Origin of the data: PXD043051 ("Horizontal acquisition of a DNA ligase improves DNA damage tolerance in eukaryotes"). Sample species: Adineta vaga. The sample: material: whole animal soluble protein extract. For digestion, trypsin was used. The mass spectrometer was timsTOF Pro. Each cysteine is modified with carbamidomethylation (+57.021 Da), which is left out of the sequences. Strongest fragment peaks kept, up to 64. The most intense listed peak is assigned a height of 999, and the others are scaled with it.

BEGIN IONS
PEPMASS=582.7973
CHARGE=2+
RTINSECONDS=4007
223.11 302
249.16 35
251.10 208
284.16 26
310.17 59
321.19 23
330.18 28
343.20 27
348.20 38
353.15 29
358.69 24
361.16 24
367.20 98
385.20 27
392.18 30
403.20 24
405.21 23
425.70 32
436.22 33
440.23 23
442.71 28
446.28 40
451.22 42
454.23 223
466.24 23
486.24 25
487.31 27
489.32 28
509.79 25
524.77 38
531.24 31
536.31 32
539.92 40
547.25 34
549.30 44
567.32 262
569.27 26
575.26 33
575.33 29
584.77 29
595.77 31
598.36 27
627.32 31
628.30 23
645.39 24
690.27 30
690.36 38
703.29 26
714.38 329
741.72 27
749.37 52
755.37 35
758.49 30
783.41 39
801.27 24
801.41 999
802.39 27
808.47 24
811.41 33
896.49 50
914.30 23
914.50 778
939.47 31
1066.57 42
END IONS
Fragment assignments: {"y2": 310.17, "y3": 367.20, "y4": 454.23, "y5": 567.32, "y5 2+": 284.16, "y6": 714.38, "y7": 801.41, "y8": 914.50, "b2": 251.10, "b4": 451.22, "y4-H2O": 436.22, "y5-H2O": 549.30, "y7-H2O": 783.41, "y8-H2O": 896.49, "a2": 223.11, "internal FLSG": 405.21}
Putative IDs:
* SYLSFLSGYK (99%)
Modifications: none
Monoisotopic mass: 1163.5863 Da
Mass error: -5.3 ppm
Bonds covered: 7 of 9
Order taken from the database: S1-Y2, Y9-K10